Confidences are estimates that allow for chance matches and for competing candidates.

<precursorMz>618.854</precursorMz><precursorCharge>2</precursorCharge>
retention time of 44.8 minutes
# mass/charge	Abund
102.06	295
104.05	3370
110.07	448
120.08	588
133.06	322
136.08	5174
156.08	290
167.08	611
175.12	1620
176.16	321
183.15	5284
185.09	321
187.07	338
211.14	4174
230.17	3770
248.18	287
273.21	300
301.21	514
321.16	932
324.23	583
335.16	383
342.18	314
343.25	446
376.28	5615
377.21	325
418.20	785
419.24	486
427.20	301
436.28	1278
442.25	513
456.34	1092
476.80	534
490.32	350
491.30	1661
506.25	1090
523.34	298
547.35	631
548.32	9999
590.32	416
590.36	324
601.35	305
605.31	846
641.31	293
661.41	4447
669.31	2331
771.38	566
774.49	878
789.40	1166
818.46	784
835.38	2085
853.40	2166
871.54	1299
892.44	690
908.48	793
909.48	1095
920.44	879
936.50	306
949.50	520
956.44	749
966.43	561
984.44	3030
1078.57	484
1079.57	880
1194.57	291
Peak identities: 175.12 [y1 +R], 419.24 [y3 +MI], 605.31 [y5 +GE], 936.50 [y8 +AFL], 301.21 [b1 +(+229.16)-A], 818.46 [b6], 949.50 [b7 +M], 273.21 [a1], 102.06 [imm. E], 104.05 [imm. M], 120.08 [imm. F], 230.17 [intact tag]
First choice: (+229.16)-AAFLGEMIR (confidence 90%)
PTMs: a TMT 6/10/11-plex tag on the N-terminus
Molecular formula: C53[13C]4H94N13[15N]O14S
Order not shown by the fragments: A2-L4, G5-E6
Another precursor seems to contribute: (+229.16)-M(+15.99)EYPSMPLLGDK(+229.16)/3 at m/z 619.00, with 376.28 [y1], 491.30 [y2], 506.25 [b2], 548.32 [y3], 661.41 [y4], 669.31 [b3], 774.49 [y5], 853.40 [b5], 871.54 [y6], 984.44 [b6], 1194.57 [b8]

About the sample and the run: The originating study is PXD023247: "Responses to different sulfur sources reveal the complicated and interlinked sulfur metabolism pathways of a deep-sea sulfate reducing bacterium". Organism(s): Oceanidesulfovibrio marinus. The sample: run type: fraction series; strain: CS1; material: cells. Digestion was done with trypsin. How were the spectra acquired? On Q Exactive Plus, using HCD.